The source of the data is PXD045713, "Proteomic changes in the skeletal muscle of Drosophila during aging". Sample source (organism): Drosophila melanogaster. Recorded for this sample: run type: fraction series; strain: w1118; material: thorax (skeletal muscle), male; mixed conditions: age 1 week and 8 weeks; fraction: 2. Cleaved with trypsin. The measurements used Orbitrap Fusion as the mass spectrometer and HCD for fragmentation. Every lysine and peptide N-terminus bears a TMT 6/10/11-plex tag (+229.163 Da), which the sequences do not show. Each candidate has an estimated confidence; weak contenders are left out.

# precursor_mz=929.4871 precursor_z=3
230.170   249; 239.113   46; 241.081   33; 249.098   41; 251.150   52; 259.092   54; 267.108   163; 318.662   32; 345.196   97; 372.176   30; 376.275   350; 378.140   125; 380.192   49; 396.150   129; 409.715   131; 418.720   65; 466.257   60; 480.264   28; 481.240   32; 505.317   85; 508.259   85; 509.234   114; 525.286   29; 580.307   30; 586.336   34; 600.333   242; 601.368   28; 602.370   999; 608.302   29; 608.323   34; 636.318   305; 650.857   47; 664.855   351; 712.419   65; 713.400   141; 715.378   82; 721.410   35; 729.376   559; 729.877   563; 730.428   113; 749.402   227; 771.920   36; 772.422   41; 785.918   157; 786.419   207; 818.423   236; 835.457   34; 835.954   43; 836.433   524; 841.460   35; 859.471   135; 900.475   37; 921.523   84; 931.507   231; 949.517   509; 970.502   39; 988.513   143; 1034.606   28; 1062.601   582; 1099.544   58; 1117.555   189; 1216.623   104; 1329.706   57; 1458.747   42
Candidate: DYQISIIHEELVEEEQPEK, 99%
PTMs: only the fixed ones; Monoisotopic mass: 2785.4428 Da; Mass error: -1.2 ppm; Share of listed intensity explained: 93%; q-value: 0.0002; Measured neutral mass: 2785.439 Da; Residues whose order the peaks leave open: none
Ions assigned:
y3: 602.37
b7: 1062.60
y10^2+: 729.88
b10^2+: 729.38
b5: 836.43
b6: 949.52
b9^2+: 664.86
y1: 376.28
b3: 636.32
whole tag: 230.17
b8^2+: 600.33
b5-18: 818.42
b6-18: 931.51
b4: 749.40
b11^2+ 13C: 786.42
y7: 1117.56
internal-HE: 267.11
b11^2+: 785.92
y6: 988.51
y4-17: 713.40
y5: 859.47
internal-HEE: 396.15
internal-HEE-18: 378.14
internal-IHEE: 509.23
y4: 730.43
y8: 1216.62
b1: 345.20
y2: 505.32
b2: 508.26
a6: 921.52
y4-18: 712.42
y7-18: 1099.54
y9: 1329.71
internal-EE: 259.09
internal-IH: 251.15
internal-IHE: 380.19
internal-HE-28: 239.11
b12^2+ 13C: 835.95
y10: 1458.75
internal-HE-18: 249.10
y6-18: 970.50
y5-18: 841.46
a4: 721.41
b12^2+: 835.46
a3: 608.32
internal-EE-18: 241.08
internal-EEL: 372.18
a7: 1034.61
a2: 480.26